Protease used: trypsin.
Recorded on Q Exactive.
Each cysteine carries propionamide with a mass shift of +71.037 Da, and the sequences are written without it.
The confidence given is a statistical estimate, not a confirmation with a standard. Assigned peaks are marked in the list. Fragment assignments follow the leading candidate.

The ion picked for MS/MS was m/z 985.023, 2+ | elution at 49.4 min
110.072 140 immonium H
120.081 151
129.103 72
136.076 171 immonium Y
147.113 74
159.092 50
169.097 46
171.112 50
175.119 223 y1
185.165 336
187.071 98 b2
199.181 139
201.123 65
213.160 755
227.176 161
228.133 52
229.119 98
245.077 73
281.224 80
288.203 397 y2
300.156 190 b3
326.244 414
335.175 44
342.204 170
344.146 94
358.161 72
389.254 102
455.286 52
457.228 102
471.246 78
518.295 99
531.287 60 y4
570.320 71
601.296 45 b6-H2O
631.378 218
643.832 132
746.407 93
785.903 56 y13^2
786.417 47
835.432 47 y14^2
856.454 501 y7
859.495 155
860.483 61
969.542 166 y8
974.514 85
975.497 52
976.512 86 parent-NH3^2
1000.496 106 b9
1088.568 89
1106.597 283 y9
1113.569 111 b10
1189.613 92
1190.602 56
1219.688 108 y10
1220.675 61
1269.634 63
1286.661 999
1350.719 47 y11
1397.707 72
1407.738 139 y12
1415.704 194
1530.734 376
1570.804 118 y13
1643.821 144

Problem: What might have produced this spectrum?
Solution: EGLVYGMLHLPVEQDIR (probable)

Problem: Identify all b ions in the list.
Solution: b2, b3, b9 and b10.

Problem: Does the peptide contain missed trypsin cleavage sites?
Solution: Missed sites: 0.

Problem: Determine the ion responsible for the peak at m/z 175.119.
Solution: That's y1 at m/z 175.119, in other words the last residue (R), charge 1+.

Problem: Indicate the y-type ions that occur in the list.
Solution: y1, y2, y4, y7, y8, y9, y10, y11, y12, y13 and y14.